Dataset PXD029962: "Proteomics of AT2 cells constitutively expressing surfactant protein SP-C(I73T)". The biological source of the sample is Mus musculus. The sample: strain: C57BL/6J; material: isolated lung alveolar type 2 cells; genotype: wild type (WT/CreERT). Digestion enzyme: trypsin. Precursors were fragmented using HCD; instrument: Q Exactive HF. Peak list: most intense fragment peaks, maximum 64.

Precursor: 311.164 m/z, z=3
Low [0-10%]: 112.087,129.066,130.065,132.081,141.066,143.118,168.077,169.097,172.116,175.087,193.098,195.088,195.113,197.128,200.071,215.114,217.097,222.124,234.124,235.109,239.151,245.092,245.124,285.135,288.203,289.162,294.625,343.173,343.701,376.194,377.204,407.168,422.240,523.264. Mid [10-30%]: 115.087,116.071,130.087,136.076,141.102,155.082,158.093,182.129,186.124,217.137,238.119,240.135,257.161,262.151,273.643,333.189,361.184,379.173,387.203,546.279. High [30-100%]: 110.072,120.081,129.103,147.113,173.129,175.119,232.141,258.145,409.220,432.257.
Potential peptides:
* VQGTHFSR (fairly high)
PTMs: none
Formula: C40H62N14O12
Theoretical neutral mass: 930.4672 Da
Explained intensity: 36%
Backbone bonds with an ion: 4 of 7
Observed mass: 930.470 Da
Order not fixed by the main ion series: V1-T4
Annotated peaks: [(175.119, "y1"), (262.151, "y2"), (409.220, "y3"), (546.279, "y4"), (273.643, "y4 2+"), (523.264, "b5"), (158.093, "y1-NH3"), (245.124, "y2-NH3"), (257.161, "a3"), (110.072, "imm. H"), (112.087, "imm. R-NH3"), (120.081, "imm. F")]